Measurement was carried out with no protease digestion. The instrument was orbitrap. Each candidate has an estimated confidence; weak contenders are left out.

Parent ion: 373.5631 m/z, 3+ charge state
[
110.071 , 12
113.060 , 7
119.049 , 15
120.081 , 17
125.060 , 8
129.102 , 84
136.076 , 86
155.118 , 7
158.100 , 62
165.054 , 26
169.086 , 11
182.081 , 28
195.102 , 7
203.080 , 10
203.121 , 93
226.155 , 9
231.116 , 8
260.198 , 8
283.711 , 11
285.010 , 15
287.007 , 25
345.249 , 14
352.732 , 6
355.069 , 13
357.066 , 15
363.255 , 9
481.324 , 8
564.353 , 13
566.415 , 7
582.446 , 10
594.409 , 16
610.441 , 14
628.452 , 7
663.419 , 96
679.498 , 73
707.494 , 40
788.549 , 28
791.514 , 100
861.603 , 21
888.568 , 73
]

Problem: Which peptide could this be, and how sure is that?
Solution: MVPKVRLLY
ID confidence: 99%

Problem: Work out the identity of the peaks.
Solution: 182.08 (y1), 564.35 (y4), 663.42 (y5), 791.51 (y6), 888.57 (y7), 231.12 (b2), 203.12 (a2), 226.16 (internal PK), 481.32 (internal PKVR), 594.41 (internal PKVRL), 707.49 (internal PKVRLL), 136.08 (Y immonium)